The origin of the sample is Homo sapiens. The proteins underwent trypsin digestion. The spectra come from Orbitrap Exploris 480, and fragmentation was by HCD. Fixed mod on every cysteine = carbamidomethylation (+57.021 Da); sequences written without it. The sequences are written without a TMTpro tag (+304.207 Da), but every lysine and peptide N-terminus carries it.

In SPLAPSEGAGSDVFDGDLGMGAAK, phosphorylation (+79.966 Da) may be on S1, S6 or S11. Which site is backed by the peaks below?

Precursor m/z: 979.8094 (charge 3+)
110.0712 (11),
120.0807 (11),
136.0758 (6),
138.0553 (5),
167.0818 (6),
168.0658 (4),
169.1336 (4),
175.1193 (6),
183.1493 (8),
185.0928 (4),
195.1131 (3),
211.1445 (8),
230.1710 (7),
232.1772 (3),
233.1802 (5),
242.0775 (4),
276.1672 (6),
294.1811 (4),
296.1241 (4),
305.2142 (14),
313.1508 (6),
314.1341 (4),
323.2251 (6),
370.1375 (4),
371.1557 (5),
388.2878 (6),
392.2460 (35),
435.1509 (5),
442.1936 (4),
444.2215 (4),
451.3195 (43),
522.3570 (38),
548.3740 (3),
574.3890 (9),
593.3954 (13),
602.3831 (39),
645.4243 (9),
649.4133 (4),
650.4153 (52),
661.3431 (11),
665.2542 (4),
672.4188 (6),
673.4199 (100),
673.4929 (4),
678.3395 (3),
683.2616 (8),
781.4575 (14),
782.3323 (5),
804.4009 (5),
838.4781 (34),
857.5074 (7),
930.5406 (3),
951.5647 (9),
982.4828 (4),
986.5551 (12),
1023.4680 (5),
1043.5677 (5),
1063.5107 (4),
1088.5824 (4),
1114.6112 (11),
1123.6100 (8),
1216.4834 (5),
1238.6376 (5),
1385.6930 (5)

S11, not S6, is consistent with b6 at 857.5074, b7 at 986.5551 and b9 at 1114.6112. b1 at 392.2460, b3 at 602.3831 and b4 at 673.4199 can be explained by S11 but not by S1. With the modification at S11, the peptide reads SPLAPSEGAGS[+79.9663]DVFDGDLGMGAAK.

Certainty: confident, 99%
Peak assignments: {"120.08": "imm(F)", "167.08": "internal-PS-H2O", "183.15": "internal-PL-CO", "185.09": "internal-PS", "211.14": "internal-PL", "296.12": "internal-PSE-H2O", "305.21": "cleaved tag", "314.13": "internal-PSE", "371.16": "internal-PSEG", "392.25": "b1", "435.15": "internal-FDGD", "442.19": "internal-PSEGA", "451.32": "y1", "522.36": "y2", "574.39": "a3", "593.40": "y3", "602.38": "b3", "645.42": "a4", "650.42": "y4", "673.42": "b4", "781.46": "y5", "838.48": "y6", "857.51": "b6", "951.56": "y7", "986.56": "b7", "1043.57": "b8", "1114.61": "b9", "1123.61": "y9", "1238.64": "y10", "1385.69": "y11"}